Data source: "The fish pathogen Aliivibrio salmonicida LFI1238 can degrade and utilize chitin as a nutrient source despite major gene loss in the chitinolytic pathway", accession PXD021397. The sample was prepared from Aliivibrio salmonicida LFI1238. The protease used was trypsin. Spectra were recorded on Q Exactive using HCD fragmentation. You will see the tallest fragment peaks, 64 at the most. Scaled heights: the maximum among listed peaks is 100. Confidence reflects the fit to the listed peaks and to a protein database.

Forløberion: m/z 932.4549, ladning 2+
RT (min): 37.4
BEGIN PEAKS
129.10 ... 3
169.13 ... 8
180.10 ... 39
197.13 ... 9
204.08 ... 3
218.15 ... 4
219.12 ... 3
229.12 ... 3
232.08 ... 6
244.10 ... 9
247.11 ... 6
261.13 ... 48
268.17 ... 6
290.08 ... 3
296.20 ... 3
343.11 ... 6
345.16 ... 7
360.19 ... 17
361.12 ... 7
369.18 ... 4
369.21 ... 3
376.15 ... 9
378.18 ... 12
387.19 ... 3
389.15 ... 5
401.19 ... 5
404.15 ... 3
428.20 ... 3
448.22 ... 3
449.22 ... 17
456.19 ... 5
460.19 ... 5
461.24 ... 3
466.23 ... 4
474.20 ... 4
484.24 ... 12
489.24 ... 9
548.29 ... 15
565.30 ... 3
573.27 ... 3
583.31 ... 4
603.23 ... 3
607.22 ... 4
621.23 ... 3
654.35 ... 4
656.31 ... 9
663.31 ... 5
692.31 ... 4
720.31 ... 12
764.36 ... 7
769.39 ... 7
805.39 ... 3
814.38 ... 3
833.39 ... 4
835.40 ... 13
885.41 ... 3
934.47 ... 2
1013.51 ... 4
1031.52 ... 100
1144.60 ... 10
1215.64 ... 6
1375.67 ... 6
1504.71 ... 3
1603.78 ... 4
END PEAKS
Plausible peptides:
#1 LM(ox)VEC(cam)AIPVATDVAC(cam)AK (99%)
Explained intensity: 80%; Cleavages seen: 14 of 16; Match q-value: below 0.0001; Protein: Phosphoglycerate kinase (pgk, B6EMW2); Measured neutral mass: 1862.895 Da
Explained peaks: {"1031.52": "y10", "261.13": "b2", "360.19": "b3", "449.22": "y4", "548.29": "y5", "835.40": "y8", "378.18": "y3", "720.31": "b6", "484.24": "internal PVATD", "1144.60": "y11", "489.24": "b4", "376.15": "internal M(ox)VE", "656.31": "b6-64", "197.13": "b2-64", "361.12": "internal EC(cam)A", "769.39": "b7-64", "764.36": "y7", "345.16": "internal C(cam)AI", "232.08": "internal C(cam)A", "1215.64": "y12", "247.11": "internal M(ox)V", "343.11": "internal EC(cam)A-18", "1375.67": "y13", "268.17": "internal PVA", "663.31": "y6", "460.19": "internal VEC(cam)A", "389.15": "internal VEC(cam)", "692.31": "a6", "583.31": "internal PVATDV", "474.20": "internal EC(cam)AI", "833.39": "b7", "1603.78": "y15", "1013.51": "y10-18", "218.15": "y2", "219.12": "internal M(ox)V-28", "1504.71": "y14", "129.10": "y1-18", "387.19": "internal VATD", "229.12": "internal VE", "369.21": "internal PVAT", "296.20": "b3-64", "461.24": "a4", "204.08": "internal C(cam)A-28", "290.08": "internal EC(cam)", "805.39": "a7", "934.47": "y9"}